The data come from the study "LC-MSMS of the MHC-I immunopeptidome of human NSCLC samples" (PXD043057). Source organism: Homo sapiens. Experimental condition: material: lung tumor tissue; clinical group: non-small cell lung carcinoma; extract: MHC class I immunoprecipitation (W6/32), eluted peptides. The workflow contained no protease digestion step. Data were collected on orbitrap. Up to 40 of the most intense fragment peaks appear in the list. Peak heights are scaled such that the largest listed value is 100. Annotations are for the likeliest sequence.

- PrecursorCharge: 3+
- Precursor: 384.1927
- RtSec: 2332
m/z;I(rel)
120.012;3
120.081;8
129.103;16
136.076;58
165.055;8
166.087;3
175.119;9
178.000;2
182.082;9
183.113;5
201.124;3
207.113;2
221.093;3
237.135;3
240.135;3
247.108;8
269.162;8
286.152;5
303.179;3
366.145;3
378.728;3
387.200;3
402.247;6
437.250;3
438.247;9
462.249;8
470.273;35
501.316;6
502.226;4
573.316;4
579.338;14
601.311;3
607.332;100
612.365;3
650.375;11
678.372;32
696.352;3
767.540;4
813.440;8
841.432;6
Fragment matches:
- y(1) +Y, 182.082
- b(4), 470.273
- b(5) +H, 607.332
- b(6) +A, 678.372
- b(7) +Y, 841.432
- a(5), 579.338
- a(6), 650.375
- a(7), 813.440
- immonium Y, 136.076
Peptide call: RAIEHAYQY
Confidence: confident, 99%
Chemical formula: C52H75N15O15 | Mass error: -0.4 ppm | Backbone bonds with an ion: 5 of 8 | Source protein: Laminin subunit alpha-4 (LAMA4, Q16363) | Species: Homo sapiens | Observed mass: 1149.556 Da | Stretches of unproven order: R1-E4